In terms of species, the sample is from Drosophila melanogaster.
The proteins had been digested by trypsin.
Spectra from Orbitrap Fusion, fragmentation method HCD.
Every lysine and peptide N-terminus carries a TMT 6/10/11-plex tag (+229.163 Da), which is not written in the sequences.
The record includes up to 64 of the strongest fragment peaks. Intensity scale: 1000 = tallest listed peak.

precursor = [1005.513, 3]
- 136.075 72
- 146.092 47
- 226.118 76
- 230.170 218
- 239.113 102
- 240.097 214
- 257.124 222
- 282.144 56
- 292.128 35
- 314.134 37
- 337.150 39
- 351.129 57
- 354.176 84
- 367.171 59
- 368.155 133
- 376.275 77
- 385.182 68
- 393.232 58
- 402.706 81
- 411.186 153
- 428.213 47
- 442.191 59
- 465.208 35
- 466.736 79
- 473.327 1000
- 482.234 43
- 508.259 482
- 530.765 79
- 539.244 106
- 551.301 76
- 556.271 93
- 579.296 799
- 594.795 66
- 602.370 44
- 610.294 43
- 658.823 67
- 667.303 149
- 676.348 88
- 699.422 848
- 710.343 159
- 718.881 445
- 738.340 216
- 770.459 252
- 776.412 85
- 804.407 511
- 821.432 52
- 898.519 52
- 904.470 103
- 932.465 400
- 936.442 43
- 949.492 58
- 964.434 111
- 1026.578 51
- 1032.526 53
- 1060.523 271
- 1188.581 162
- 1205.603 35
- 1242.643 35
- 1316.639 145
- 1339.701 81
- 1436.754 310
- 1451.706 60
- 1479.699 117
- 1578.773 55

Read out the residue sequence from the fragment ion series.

The neutral mass calculated from the precursor m/z 1005.513 and charge 3+ is 3013.517 Da.

y ions read from the C-terminal end; the starting point is water plus a proton (19.018):
y1 376.275: +357.257 = K(+229.16)
y2 473.327: +97.052 = P
y3 602.370: +129.043 = E
y4 699.422: +97.052 = P
y5 770.459: +71.037 = A
y6 898.519: +128.060 = Q
y7 1026.578: +128.059 = Q
y9 1242.643: +216.065 = a gap that fits D + T, or E + S (order open)
y10 1339.701: +97.058 = P
y11 1436.754: +97.053 = P
Beyond the last y ion, up to the whole peptide (MH+): 1577.77 = an open gap

Reading the b ions from the N-terminus, with a proton (1.007) as the start:
b1 393.232: +392.225 = Y with the terminal +229.16
b2 508.259: +115.027 = D
b3 579.296: +71.037 = A
b4 676.348: +97.052 = P
b5 804.407: +128.059 = Q
b6 932.465: +128.058 = Q
b7 1060.523: +128.058 = Q
b8 1188.581: +128.058 = Q
b9 1316.639: +128.058 = Q
b10 1479.699: +163.060 = Y
b11 1578.773: +99.074 = V

Putting the steps together: YDAPQQQQQYVPP[216.065]QQAPEPK. This is not a full sequence.

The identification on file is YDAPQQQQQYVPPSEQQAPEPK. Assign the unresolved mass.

216.065 Da is SE, whose residues add up to 216.075.
Its calculated mass is 3013.519 Da, and the precursor gives 3013.517.

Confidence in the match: 0.99
What each peak is: 376.275 y1, 473.327 y2, 602.370 y3, 699.422 y4, 770.459 y5, 898.519 y6, 1026.578 y7, 1242.643 y9, 1339.701 y10, 1436.754 y11, 718.881 y11^2+, 393.232 b1, 508.259 b2, 579.296 b3, 676.348 b4, 804.407 b5, 932.465 b6, 1060.523 b7, 1188.581 b8, 1316.639 b9, 1479.699 b10, 1578.773 b11, 551.301 a3, 776.412 a5, 904.470 a6, 1032.526 a7, 1451.706 a10, 226.118 int. PQ, 257.124 int. QQ, 282.144 int. PPS, 292.128 int. QY, 314.134 int. PSE, 354.176 int. PQQ, 385.182 int. QQQ, 411.186 int. PPSE, 442.191 int. PSEQ, 482.234 int. PQQQ, 539.244 int. PPSEQ, 610.294 int. PQQQQ, 667.303 int. PPSEQQ, 136.075 imm. Y, 230.170 whole tag